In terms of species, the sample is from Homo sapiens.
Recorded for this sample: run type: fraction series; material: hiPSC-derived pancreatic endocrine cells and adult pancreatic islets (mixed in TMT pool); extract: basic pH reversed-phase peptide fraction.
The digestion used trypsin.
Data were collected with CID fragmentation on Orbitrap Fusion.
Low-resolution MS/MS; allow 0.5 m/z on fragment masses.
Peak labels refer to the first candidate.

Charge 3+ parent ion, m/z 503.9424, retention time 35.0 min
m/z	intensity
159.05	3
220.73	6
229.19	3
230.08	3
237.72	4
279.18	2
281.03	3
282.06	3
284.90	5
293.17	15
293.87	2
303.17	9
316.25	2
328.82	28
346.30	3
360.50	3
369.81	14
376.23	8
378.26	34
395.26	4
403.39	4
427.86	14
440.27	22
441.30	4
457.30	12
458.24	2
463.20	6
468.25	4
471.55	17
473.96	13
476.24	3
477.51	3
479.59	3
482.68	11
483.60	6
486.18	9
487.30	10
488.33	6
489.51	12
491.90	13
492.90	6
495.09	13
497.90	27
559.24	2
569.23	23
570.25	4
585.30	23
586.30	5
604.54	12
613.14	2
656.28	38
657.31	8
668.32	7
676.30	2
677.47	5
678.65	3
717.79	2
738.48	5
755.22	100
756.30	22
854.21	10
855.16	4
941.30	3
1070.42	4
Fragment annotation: 303.17: y2, 569.23: y4, 755.22: y5, 854.21: y6, 427.86: y6²⁺, 463.20: y7²⁺, 457.30: b2, 585.30: b3, 293.17: b3²⁺, 656.28: b4, 471.55: b6²⁺, 1070.42: b7, 604.54: b8²⁺, 668.32: b9²⁺, 378.26: y5²⁺ or b5²⁺, 440.27: y3 or b2-NH3, 497.90: prec-H2O³⁺, 159.05: imm. W, 458.24: b2+i, 570.25: y4+i, 586.30: b3+i, 657.31: b4+i, 756.30: y5+i, 855.16: y6+i
Ranking: {"(tmt)-VQQAVWEHQR": "very high"}
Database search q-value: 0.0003; Protein: Arylsulfatase L (ARSL, P51690); Organism: Homo sapiens; Measured neutral mass: 1508.805 Da; Residues whose order the peaks leave open: V1-Q2